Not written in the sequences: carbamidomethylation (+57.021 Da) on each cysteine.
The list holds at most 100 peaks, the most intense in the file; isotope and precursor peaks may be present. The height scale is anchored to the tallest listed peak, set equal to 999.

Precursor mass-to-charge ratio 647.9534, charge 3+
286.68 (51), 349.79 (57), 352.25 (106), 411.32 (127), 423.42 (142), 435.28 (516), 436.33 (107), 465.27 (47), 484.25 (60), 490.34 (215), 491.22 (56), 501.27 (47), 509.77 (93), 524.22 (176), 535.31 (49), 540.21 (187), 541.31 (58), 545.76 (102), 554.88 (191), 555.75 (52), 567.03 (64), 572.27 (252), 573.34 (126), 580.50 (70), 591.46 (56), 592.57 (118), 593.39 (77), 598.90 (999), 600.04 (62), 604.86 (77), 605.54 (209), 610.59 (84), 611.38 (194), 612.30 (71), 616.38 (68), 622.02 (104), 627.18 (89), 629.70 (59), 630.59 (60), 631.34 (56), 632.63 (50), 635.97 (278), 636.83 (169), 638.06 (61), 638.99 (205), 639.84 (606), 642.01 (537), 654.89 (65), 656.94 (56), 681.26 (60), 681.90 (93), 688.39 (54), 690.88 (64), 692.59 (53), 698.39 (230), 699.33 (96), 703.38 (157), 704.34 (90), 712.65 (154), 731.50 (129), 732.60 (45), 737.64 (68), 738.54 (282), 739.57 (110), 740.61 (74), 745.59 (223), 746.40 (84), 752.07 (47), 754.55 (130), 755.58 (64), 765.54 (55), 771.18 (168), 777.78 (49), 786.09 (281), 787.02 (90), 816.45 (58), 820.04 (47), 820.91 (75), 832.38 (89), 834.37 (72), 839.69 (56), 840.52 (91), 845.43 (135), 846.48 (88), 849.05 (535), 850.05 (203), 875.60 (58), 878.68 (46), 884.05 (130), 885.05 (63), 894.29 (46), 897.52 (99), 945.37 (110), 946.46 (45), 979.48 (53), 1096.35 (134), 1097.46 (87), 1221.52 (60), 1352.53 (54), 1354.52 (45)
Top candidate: EGGKFDAEEFEMHPYR [0.99]
Theoretical neutral mass: 1940.8363 Da; Precursor mass error: +1.1 ppm; Explained intensity: 27%; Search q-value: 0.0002; Protein: Alpha-aminoadipic semialdehyde synthase, mitochondrial (CGI_10022642, K1Q1Q9); Position in protein: 230-245; Precursor neutral mass: 1940.838 Da
Assignments: 352.25 [y5++], 435.28 [y3], 436.33 [y3 isotope], 490.34 [y7++], 501.27 [b5-H2O], 554.88 [y8++], 572.27 [y4], 573.34 [y4 isotope], 616.38 [b6-H2O], 642.01 [precursor-H2O+++], 654.89 [y10++], 688.39 [b7-NH3], 703.38 [y5], 704.34 [y5 isotope], 712.65 [y11++], 754.55 [b13++], 786.09 [y12++], 832.38 [y6], 834.37 [b8], 878.68 [y14++], 979.48 [y7], 1221.52 [b11-H2O]

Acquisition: Sample source (organism): Magallana gigas. Sample details: material: gill mitochondria; extract: phosphoprotein-enriched mitochondrial proteins. The digestion used trypsin. The fragment scans are low resolution (about ±0.5 m/z).